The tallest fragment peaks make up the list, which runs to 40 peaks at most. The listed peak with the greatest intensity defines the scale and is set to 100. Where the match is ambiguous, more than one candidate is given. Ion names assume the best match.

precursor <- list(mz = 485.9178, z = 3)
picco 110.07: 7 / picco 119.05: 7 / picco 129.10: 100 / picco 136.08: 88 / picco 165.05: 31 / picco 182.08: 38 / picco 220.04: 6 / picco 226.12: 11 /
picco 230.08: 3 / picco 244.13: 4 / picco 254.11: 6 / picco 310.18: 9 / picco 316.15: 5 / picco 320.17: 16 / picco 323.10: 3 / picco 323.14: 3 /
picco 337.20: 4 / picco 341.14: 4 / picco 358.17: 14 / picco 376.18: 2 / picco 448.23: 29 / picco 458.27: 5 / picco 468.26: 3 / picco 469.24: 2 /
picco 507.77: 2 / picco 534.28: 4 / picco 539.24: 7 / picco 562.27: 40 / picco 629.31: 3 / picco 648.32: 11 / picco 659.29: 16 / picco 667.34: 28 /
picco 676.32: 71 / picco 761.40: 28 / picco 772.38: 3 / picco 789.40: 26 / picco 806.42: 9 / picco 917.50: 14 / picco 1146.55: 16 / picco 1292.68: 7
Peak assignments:
136.08  immonium Y
182.08  y1+
230.08  int. ND
244.13  int. DK
310.18  y2+
320.17  b2+
358.17  int. KND
448.23  b3+
507.77  b8-NH3++
539.24  y4+
562.27  b4+
629.31  b10-NH3++
648.32  a5+
659.29  b5-NH3+
667.34  y5+
676.32  b5+
761.40  a6+
772.38  b6-NH3+
789.40  b6+
917.50  b7+
Hits: {"RYQNNIKNDKY": 0.99}
Mods: none | Error: +3.4 ppm | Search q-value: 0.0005 | Species: Homo sapiens | Observed mass: 1454.732 Da | Order not fixed by the main ion series: R1-Y2, N8-D9

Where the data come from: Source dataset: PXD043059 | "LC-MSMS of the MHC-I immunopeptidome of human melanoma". Material from Homo sapiens was analysed. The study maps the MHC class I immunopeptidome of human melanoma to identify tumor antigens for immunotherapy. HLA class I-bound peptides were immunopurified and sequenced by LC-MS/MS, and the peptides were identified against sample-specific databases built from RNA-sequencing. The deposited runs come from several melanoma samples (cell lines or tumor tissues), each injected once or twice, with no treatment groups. Experimental condition: extract: MHC class I immunoprecipitated peptides. Take into account that no protease digestion was applied to these peptides. What were the spectra measured on? orbitrap.